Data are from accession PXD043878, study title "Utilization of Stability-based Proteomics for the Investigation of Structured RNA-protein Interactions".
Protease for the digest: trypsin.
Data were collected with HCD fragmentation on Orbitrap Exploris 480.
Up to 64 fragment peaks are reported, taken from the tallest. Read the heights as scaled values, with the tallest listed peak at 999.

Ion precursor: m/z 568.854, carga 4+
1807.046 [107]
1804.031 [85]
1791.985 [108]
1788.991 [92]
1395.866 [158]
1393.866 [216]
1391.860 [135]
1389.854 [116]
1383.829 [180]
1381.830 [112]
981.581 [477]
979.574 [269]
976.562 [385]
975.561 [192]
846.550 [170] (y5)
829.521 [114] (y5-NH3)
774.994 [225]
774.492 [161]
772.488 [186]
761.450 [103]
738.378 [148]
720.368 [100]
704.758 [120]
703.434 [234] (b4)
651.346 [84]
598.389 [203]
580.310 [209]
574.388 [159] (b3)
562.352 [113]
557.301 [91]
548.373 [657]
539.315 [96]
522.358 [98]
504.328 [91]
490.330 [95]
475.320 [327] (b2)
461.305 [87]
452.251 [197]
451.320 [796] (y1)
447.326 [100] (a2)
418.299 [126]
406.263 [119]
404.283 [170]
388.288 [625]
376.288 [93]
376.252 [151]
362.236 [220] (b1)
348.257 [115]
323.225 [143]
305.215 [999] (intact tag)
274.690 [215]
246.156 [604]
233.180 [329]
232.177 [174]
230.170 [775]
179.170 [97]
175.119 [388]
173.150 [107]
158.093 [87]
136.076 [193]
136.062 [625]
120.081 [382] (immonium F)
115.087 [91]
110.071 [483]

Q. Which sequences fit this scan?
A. [TMTpro]-GIVEFSGK[TMTpro]PAARK[TMTpro] (prob. 0.99)

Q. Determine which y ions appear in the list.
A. y1 and y5.